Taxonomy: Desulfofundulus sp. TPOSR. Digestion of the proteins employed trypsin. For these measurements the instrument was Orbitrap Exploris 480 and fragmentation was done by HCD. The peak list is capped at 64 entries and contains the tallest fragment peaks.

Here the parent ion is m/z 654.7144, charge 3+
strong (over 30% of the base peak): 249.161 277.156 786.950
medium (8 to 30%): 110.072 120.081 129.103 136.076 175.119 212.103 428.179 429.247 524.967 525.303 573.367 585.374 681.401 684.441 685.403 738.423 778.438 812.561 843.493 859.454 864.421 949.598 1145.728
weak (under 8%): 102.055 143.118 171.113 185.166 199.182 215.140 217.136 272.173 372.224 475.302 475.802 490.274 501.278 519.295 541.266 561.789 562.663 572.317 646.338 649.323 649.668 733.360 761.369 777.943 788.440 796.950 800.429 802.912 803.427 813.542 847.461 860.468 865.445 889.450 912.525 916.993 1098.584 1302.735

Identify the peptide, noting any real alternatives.
YLLPNTDPVHKVSIIPR
Conf.: 0.99

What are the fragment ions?
imm H (110.072); imm Y (136.076); y1 (175.119); internal PN (212.103); a2 (249.161); y2 (272.173); b2 (277.156); internal PNTD (428.179); y8 2+ (475.302); y8 2+ M+1 (475.802); y14 3+ (524.967); y14 3+ M+1 (525.303); y15 3+ (562.663); y10 2+ (573.367); y5 (585.374); y12 2+ (681.401); y6 (684.441); y13 2+ (738.423); y14-H2O 2+ (777.943); y14-NH3 2+ (778.438); y14 2+ (786.950); y15 2+ (843.493); y8 (949.598); y10 (1145.728)